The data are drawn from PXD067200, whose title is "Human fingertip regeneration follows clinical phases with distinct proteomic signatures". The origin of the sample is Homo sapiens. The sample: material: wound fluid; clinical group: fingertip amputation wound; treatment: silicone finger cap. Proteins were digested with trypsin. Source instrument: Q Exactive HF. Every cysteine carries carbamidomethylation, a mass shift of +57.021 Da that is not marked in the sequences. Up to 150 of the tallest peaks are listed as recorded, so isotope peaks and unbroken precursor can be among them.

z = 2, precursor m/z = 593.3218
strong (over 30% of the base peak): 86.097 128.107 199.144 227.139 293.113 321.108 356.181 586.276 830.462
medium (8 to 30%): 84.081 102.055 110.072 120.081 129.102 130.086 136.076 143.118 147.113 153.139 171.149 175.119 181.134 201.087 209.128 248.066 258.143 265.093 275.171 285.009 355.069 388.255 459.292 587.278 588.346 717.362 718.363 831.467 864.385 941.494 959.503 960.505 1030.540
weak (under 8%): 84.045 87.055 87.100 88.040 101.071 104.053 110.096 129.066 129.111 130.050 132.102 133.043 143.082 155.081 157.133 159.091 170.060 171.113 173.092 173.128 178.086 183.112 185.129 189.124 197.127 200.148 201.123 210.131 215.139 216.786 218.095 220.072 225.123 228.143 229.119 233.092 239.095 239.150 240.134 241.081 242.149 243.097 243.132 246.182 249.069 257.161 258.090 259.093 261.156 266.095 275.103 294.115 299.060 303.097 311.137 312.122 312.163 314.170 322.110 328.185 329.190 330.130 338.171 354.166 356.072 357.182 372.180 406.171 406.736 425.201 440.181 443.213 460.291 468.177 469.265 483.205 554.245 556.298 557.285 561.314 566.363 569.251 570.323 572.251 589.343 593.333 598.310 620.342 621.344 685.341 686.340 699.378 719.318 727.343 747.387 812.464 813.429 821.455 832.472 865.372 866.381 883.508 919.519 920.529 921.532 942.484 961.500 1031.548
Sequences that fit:
#1 (+42.01)-LAELEEALQK, probability 0.80
Measured neutral mass: 1184.629 Da
Peak labels: 84.045 immonium E-H2O, 84.081 immonium K-NH3, 86.097 immonium L/I, 87.100 immonium L/I iso1, 101.071 immonium Q, 102.055 immonium E, 128.107 a1, 129.102 y1-H2O, 129.111 a1 iso1, 130.086 y1-NH3, 147.113 y1, 157.133 int(AL-CO), 173.092 int(AE-CO), 185.129 int(AL), 199.144 a2, 200.148 a2 iso1, 201.087 int(AE), 209.128 b2-H2O, 210.131 b2-H2O iso1, 215.139 int(EL-CO), 225.123 int(EL-H2O), 227.139 b2, 228.143 b2 iso1, 241.081 int(EE-H2O), 242.149 int(LQ), 243.132 int(EL), 257.161 y2-H2O, 258.143 y2-NH3, 259.093 int(EE), 275.171 y2, 314.170 int(AEL), 328.185 a3, 330.130 int(EEA), 338.171 b3-H2O, 356.181 b3, 357.182 b3 iso1, 388.255 y3, 443.213 int(AELE), 459.292 y4, 460.291 y4 iso1, 469.265 b4, 570.323 y5-H2O, 598.310 b5, 813.429 y7-NH3, 830.462 y7, 831.467 y7 iso1, 832.472 y7 iso2, 941.494 y8-H2O, 942.484 y8-NH3, 959.503 y8, 960.505 y8 iso1, 961.500 y8 iso2, 1030.540 y9, 1031.548 y9 iso1